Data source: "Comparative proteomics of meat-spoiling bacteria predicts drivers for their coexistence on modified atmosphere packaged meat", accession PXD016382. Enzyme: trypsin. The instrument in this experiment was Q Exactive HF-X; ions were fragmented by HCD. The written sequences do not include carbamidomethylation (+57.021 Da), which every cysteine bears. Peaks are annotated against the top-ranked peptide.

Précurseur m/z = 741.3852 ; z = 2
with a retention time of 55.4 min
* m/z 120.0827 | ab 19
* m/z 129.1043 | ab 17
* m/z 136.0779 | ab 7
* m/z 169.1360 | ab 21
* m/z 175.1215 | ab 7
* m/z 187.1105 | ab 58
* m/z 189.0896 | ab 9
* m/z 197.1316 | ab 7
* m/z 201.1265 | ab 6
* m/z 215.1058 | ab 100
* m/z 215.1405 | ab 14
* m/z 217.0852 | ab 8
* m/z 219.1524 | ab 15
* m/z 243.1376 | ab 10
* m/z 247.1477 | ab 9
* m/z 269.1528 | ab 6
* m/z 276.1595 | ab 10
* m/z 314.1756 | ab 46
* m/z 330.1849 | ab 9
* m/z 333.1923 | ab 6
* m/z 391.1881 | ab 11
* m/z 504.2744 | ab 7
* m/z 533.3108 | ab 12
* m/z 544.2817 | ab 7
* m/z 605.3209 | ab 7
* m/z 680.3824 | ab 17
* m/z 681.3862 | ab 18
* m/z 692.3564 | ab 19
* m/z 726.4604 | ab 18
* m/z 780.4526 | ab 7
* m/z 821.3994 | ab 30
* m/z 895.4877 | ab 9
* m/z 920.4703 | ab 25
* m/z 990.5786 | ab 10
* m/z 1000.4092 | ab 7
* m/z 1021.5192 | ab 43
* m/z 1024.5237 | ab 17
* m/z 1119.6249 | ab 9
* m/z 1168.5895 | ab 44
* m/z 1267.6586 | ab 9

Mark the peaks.
276.1595 y2; 391.1881 y3; 504.2744 y4; 605.3209 y5; 692.3564 y6; 821.3994 y7; 920.4703 y8; 1021.5192 y9; 1168.5895 y10; 1267.6586 y11; 215.1058 b2; 314.1756 b3; 129.1043 y1-18; 544.2817 b5-18; 187.1105 a2; 189.0896 internal ST; 197.1316 internal TL-18; 201.1265 internal TV; 215.1405 internal TL; 217.0852 internal ES; 219.1524 internal VF-28; 247.1477 internal VF; 120.0827 imm. F

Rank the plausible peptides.
DVVFTVESTLDEK (confidence 0.99)

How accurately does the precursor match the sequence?
The calculated m/z equals 741.3721; accordingly, the error equals +17.6 ppm.

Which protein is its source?
ABC transporter substrate-binding protein (CNY62_11230, A0A1D2KW31, Brochothrix thermosphacta), residues 117 to 129 (not unique: other genes encoding it, 1).

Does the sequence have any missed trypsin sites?
Count: 0.